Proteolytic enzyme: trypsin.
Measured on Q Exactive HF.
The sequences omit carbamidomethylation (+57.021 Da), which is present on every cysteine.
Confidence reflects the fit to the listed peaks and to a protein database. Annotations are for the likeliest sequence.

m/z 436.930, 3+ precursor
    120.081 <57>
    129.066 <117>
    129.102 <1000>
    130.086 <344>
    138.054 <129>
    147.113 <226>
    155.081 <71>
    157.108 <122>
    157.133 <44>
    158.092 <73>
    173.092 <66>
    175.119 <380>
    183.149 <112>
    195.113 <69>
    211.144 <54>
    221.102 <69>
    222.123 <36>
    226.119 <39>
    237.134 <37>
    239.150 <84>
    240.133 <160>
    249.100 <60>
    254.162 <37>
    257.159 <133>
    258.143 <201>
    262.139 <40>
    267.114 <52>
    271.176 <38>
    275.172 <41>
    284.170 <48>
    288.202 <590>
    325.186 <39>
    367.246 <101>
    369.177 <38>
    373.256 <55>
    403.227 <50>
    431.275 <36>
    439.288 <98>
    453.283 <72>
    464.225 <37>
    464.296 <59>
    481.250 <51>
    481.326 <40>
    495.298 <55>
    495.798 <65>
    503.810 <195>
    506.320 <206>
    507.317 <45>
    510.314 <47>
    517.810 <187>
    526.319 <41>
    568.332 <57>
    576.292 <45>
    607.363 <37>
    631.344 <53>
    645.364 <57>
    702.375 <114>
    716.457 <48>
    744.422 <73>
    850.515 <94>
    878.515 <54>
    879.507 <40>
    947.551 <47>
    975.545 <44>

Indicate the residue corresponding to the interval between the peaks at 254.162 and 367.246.
A difference of 113.084 is observed; it matches leucine or isoleucine (L/I), residue mass 113.084.

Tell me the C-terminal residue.
Lysine, i.e. K.

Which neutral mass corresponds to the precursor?
Evaluating 3 × (m/z − 1.00728) gives 1307.768 Da.

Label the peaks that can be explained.
y1-H2O (129.10) | b3-H2O 2+ (175.12) | y1-NH3 (130.09) | y1 (147.11) | b4-NH3 (506.32) | y2-NH3 (258.14) | b9 2+ (517.81) | y2-H2O (257.16) | b3 (367.25) | b8 2+ (453.28) | internal-PLRP (464.30) | y10-NH3 2+ (568.33) | b6-NH3 (716.46) | y5 (576.29) | y2 (275.17) | b2 (254.16) | b2-NH3 (237.13)

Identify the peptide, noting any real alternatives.
RPLRPLTAEQK (almost certain, 99%)

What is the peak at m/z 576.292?
It is y5 at m/z 576.292: the last 5 residues (TAEQK), charge 1+.

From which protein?
N-acetylneuraminate lyase (PMI2973, B4EZY4, Proteus mirabilis), residues 273 to 283.